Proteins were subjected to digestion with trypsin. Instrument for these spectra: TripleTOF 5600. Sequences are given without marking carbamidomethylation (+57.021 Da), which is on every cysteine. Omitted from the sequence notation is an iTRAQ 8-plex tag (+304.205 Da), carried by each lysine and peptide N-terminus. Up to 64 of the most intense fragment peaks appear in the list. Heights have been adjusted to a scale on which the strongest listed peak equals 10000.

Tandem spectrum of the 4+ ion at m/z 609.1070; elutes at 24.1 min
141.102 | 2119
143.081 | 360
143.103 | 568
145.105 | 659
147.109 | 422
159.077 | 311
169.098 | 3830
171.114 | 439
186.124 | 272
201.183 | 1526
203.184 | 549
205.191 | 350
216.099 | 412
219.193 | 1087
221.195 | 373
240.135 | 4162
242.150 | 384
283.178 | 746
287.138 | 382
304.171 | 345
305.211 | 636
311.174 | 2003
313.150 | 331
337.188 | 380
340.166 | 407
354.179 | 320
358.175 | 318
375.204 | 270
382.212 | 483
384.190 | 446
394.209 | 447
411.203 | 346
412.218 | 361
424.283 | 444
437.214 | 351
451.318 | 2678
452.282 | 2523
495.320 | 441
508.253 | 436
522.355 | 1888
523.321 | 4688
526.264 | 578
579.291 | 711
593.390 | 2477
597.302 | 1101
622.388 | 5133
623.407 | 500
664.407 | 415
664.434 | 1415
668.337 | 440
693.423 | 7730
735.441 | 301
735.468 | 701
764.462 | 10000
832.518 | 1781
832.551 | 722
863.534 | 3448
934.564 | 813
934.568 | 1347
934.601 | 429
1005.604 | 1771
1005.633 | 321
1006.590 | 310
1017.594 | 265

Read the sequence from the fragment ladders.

Precursor: m/z 609.1070; charge: 4+; neutral mass: 2432.399 Da.

The y series goes from the C-terminus, and its starting value is water plus a proton (19.018):
y1 451.318: +432.300 = K(+304.21)
y2 522.355: +71.037 = A
y3 593.390: +71.035 = A
y4 664.434: +71.044 = A
y5 735.468: +71.034 = A
y6 832.518: +97.050 = P
y ion 1017.594: +185.076 = a mass that would fit A + N, or G + Q
From the final y ion to the whole peptide (MH+): 1415.81 = a stretch that the mass alone does not identify

Series: b; read from: N-terminus; start: a proton (1.007):
b1 452.282: +451.275 = F with the terminal +304.21
b2 523.321: +71.039 = A
b3 622.388: +99.067 = V
b4 693.423: +71.035 = A
b5 764.462: +71.039 = A
b6 863.534: +99.072 = V
b7 934.568: +71.034 = A
b8 1005.604: +71.036 = A

Given the precursor mass, the b ion at 1005.604 and the y ion at 1017.594 break bonds that are 411.22 apart: a stretch that the mass alone does not identify

These singly charged ions give only part of the sequence: FAVAAVAA(411.22 Da)(185.076 Da)PAAAAK.

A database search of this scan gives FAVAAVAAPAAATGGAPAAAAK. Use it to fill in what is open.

411.22 Da is PAAAT, whose residues add up to 411.212.
185.076 Da is GGA, whose residues add up to 185.080.
Its calculated mass is 2432.400 Da, and the precursor gives 2432.399.

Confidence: 0.99
Matched peaks: b(5) 764.462, b(4) 693.423, b(3) 622.388, b(2) 523.321, internal AAP 240.135, internal AP 169.098, b(6) 863.534, y(1) 451.318, b(1) 452.282, y(3) 593.390, internal AP-CO 141.102, internal AAPA 311.174, y(2) 522.355, y(6) 832.518, b(8) 1005.604, y(4) 664.434, b(7) 934.568, y(5) 735.468, tag ion 305.211, a(1) 424.283, a(2) 495.320, internal AV 171.114, internal TGG 216.099, internal AVA 242.150, internal ATGG 287.138, internal PAAAT 412.218, internal AA 143.081, internal TG 159.077, y(9) 1017.594